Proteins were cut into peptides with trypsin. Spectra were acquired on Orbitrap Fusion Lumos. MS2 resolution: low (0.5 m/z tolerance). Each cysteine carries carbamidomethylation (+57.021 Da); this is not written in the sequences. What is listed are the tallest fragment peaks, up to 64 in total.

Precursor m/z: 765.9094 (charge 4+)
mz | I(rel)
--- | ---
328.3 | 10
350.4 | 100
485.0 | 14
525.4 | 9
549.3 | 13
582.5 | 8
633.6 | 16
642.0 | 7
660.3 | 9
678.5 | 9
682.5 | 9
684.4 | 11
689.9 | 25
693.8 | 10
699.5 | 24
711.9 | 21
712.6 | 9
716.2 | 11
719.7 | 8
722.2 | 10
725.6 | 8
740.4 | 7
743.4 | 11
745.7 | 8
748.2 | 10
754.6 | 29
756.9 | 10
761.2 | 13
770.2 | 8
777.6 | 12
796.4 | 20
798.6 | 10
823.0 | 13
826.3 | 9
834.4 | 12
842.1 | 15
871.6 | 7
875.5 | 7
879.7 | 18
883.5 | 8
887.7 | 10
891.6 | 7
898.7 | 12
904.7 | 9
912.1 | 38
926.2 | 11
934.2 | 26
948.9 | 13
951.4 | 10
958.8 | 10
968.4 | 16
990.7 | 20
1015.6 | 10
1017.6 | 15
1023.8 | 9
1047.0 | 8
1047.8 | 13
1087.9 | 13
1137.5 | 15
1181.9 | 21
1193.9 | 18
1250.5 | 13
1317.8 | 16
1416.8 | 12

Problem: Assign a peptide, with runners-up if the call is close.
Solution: AKQPHLLVEEGDVHEIAIIPGDPGRVDR, near certain

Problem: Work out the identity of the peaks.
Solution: 328.3 is b3+; 350.4 is y6++; 485.0 is y9++; 549.3 is y15+++; 633.6 is y12++ or y18-H2O+++; 682.5 is y19+++ or y6-NH3+; 699.5 is y6+; 725.6 is y20+++; 745.7 is y14-H2O++; 754.6 is y14++; 777.6 is b14++; 796.4 is y7-H2O+ or y22+++; 823.0 is y15++; 842.1 is b15++; 871.6 is y8+; 879.7 is y24+++; 887.7 is b8+; 891.6 is b25+++; 898.7 is b16++; 912.1 is y25+++; 934.2 is b17++; 951.4 is y9-NH3+; 958.8 is y18++; 968.4 is y9+; 990.7 is b18++; 1047.0 is b19++; 1087.9 is y20++; 1137.5 is y21++; 1181.9 is b22++; 1193.9 is y22++; 1317.8 is b12+; 1416.8 is b13+

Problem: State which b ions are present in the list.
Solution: b3, b8, b12, b13, b14, b15, b16, b17, b18, b19, b22 and b25.